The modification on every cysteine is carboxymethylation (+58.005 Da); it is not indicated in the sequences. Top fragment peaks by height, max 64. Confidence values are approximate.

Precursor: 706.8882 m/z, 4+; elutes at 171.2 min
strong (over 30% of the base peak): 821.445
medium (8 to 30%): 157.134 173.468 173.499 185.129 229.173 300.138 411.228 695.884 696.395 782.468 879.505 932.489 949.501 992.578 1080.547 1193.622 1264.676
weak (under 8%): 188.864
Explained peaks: 157.13 [a2]; 185.13 [b2]; 411.23 [y7++]; 821.45 [y7]; 879.51 [b10]; 932.49 [y8-NH3]; 949.50 [y8]; 992.58 [b11]; 1080.55 [y9]; 1193.62 [y10]; 1264.68 [y11]
Sequence: ALGGVGPVDLLVNNAAVALMQPFLDTTK [high, 90%]
Modified residues: none; Chemical formula: C127H210N32O38S; Backbone bonds with an ion: 8 of 27; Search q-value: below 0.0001; Measured neutral mass: 2823.524 Da; Residues the ladder does not order: A1-L2, G3-L10, V12-V17, P22-K28

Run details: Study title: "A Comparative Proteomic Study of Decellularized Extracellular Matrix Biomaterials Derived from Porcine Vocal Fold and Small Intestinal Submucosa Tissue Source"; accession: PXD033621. Sample from Sus scrofa. Proteolysis: trypsin. Data acquired on Orbitrap Fusion.